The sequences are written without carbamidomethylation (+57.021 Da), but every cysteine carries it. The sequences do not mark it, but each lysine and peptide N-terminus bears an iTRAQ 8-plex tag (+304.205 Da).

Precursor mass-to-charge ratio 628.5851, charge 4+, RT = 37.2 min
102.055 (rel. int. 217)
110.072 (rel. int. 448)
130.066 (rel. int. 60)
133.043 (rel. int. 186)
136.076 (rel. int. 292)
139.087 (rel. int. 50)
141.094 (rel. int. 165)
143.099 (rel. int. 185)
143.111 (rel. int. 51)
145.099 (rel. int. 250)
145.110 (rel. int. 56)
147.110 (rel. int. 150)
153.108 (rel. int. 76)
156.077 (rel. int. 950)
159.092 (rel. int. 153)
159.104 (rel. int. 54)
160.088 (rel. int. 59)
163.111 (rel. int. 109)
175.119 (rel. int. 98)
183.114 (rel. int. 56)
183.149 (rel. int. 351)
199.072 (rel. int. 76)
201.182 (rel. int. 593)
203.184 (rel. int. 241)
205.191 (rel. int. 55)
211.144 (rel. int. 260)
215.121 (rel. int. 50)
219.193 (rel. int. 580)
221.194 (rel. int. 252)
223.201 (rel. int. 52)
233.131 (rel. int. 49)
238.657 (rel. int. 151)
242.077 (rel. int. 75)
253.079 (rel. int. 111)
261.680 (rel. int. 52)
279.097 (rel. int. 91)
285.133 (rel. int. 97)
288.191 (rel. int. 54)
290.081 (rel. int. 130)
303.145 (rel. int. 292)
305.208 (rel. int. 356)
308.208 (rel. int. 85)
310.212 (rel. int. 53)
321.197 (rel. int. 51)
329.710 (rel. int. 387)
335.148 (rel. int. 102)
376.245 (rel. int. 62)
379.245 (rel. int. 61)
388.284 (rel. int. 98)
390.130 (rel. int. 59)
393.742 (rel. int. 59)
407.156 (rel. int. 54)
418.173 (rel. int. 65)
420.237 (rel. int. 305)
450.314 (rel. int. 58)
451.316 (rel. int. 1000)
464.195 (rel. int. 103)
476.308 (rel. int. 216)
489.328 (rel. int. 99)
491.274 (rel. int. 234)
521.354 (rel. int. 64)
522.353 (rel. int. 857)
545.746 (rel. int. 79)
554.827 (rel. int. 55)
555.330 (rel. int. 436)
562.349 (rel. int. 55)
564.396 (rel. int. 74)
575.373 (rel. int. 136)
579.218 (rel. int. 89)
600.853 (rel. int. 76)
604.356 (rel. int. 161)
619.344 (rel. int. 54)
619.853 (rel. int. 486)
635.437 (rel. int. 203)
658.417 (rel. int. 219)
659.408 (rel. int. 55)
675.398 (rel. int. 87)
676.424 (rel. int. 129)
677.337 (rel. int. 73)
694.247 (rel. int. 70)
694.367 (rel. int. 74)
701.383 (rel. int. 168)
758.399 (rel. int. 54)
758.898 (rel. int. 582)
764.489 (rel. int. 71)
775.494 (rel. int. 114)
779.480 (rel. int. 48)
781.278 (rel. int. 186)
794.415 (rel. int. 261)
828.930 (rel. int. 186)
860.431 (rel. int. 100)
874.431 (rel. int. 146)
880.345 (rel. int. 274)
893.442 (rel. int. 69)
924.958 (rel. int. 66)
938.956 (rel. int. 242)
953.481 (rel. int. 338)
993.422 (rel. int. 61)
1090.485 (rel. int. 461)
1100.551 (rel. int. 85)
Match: DAWKEYDACELAK, 0.99
Calculated monoisotopic mass: 2510.3243 Da; Backbone bonds with an ion: 11 of 12; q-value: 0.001
Fragment ions:
451.316,y1
522.353,y2
261.680,y2^2
635.437,y3
764.489,y4
420.237,b1
491.274,b2
555.330,b4^2
619.853,b5^2
701.383,b6^2
758.898,b7^2
794.415,b8^2
874.431,b9^2
938.956,b10^2
102.055,E immonium
133.043,C(cam) immonium
136.076,Y immonium
159.092,W immonium

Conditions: Material from Penaeus vannamei was analysed. Sample details: material: hepatopancreas; treatment: white spot syndrome virus infection; time: 12 h post infection. Digestion enzyme: trypsin. The instrument used was Q Exactive HF.